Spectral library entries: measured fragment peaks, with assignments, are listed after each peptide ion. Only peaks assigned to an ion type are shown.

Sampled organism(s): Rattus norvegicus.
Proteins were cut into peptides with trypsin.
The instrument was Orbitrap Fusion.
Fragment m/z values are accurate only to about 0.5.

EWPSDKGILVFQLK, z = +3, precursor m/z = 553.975
120.2 <49> (imm(F)),
147.2 <80> (y1),
159.0 <51> (imm(W)),
260.2 <100> (y2),
288.2 <91> (a2),
298.1 <46> (b2-H2O),
316.2 <46> (b2),
388.3 <32> (y3),
535.3 <80> (y4),
634.4 <35> (y5),
747.5 <55> (y6),
917.6 <34> (y8)
Match confidence: 99%

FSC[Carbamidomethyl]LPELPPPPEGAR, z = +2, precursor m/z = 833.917
157.1 <5> (y1-H2O),
175.1 <6> (y1),
229.1 <5> (y2-NH3),
235.1 <8> (b2),
246.1 <6> (y2),
286.1 <25> (y3-NH3),
303.2 <11> (y3),
362.3 <6> (y7++),
377.1 <25> (b3-H2O),
395.1 <16> (b3),
396.2 <5> (b3 13C),
410.8 <12> (y8++),
415.2 <6> (y4-NH3),
609.3 <8> (y6-NH3),
626.3 <12> (y6),
723.5 <18> (y7),
803.4 <11> (y8-NH3),
820.5 <100> (y8),
821.4 <23> (y8 13C),
933.6 <15> (y9),
934.5 <6> (y9 13C),
1062.6 <5> (y10),
1159.6 <65> (y11),
1160.6 <26> (y11 13C)
Match confidence: 99%

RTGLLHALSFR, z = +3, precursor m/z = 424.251
129.1 <65> (a1),
158.2 <42> (b3++ or y1-NH3),
175.2 <61> (y1),
241.1 <16> (b2-NH3),
258.3 <14> (b2),
298.1 <19> (b3-NH3),
305.2 <28> (y2-NH3),
315.2 <30> (b3),
322.3 <18> (y2),
339.9 <19> (b6++),
409.2 <32> (y3),
428.3 <82> (b4),
429.3 <29> (b4 13C),
522.4 <48> (y4),
523.3 <21> (y4 13C),
541.4 <100> (b5),
542.4 <36> (b5 13C),
593.4 <70> (y5),
594.4 <26> (y5 13C),
678.5 <23> (b6)
Match confidence: 99%

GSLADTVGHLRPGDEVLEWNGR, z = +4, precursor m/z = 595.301
145.1 <12> (b2),
159.2 <100> (imm(W)),
175.1 <26> (y1),
240.1 <18> (b3-H2O),
258.2 <17> (b3),
329.2 <12> (b4),
346.2 <24> (y3),
532.3 <38> (y4),
661.3 <41> (y5),
714.4 <14> (y12++),
753.6 <18> (b15++),
771.2 <14> (y13++),
774.5 <23> (y6 or y21+++),
802.9 <14> (b16++),
839.3 <12> (y14++),
868.1 <82> (y15++),
968.2 <14> (y17++),
1025.7 <14> (y18++),
1271.7 <12> (y11)
Match confidence: 99%

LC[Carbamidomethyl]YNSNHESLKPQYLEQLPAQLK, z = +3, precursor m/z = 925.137
129.1 <47> (y1-H2O),
136.1 <28> (imm(Y)),
147.1 <21> (y1),
242.3 <15> (y2-H2O),
246.2 <11> (a2),
260.2 <17> (y2),
274.1 <34> (b2),
370.3 <10> (y3-H2O),
371.2 <30> (y3-NH3),
388.2 <15> (y3),
459.2 <9> (y4),
556.4 <100> (y5),
557.4 <25> (y5 13C),
669.5 <24> (y6),
714.5 <10> (y12++),
780.5 <16> (y7-NH3),
889.4 <15> (b7),
1018.5 <16> (b8),
1021.6 <12> (y9-H2O),
1088.5 <16> (b9-NH3),
1105.5 <21> (b9),
1106.6 <16> (b9 13C),
1202.7 <18> (y10),
1218.6 <17> (b10)
Match confidence: 99%